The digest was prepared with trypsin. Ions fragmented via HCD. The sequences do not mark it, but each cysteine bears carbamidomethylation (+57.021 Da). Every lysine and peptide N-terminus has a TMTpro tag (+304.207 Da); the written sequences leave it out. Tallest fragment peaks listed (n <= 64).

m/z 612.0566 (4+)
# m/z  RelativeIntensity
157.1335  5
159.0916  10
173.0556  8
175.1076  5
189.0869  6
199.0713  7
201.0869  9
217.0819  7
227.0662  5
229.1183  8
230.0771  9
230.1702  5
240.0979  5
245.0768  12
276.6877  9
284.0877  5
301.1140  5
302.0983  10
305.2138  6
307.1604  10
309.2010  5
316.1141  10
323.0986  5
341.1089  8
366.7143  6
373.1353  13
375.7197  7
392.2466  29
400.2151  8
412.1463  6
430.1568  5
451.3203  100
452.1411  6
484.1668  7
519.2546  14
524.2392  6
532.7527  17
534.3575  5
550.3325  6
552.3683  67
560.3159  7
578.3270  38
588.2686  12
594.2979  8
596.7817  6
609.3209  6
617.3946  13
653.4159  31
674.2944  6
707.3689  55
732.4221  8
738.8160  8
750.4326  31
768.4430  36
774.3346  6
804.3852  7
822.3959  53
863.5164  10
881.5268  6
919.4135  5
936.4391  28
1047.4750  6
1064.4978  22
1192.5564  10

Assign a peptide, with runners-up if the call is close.
SWEDNQQGDEALDTTK (prob. 99%)

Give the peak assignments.
| m/z | ion |
|---|---|
| 451.32 | y1 |
| 552.37 | y2 |
| 707.37 | b3 |
| 822.40 | b4 |
| 578.33 | b2 |
| 768.44 | y4 |
| 750.43 | y4-H2O |
| 653.42 | y3 |
| 392.25 | b1 |
| 936.44 | b5 |
| 1064.50 | b6 |
| 373.14 | internal GDEA |
| 245.08 | internal ED |
| 316.11 | internal DEA |
| 159.09 | immonium W |
| 302.10 | internal GDE |
| 1192.56 | b7 |
| 863.52 | y5-H2O |
| 201.09 | internal EA |
| 276.69 | y2++ |
| 230.08 | internal DN |
| 173.06 | internal GD |
| 229.12 | internal LD |
| 199.07 | internal DT-H2O |
| 217.08 | internal DT |
| 804.39 | b4-H2O |
| 375.72 | y4-H2O++ |
| 560.32 | b2-H2O |
| 881.53 | y5 |
| 305.21 | tag ion |
| 1047.48 | b6-NH3 |
| 189.09 | internal DT-CO |
| 550.33 | a2 |
| 301.11 | internal QGD |
| 284.09 | internal GDE-H2O |
| 919.41 | b5-NH3 |
| 227.07 | internal ED-H2O |
| 534.36 | y2-H2O |
| 430.16 | internal QGDE |

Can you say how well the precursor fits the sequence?
The error is +0.8 ppm, given a calculated m/z of 612.0561.

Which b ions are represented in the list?
b1, b2, b3, b4, b5, b6 and b7.

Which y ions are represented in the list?
y1, y2, y3, y4 and y5.

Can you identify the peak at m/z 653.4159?
m/z 653.4159 represents y3, namely the last 3 residues (TTK), charge 1+.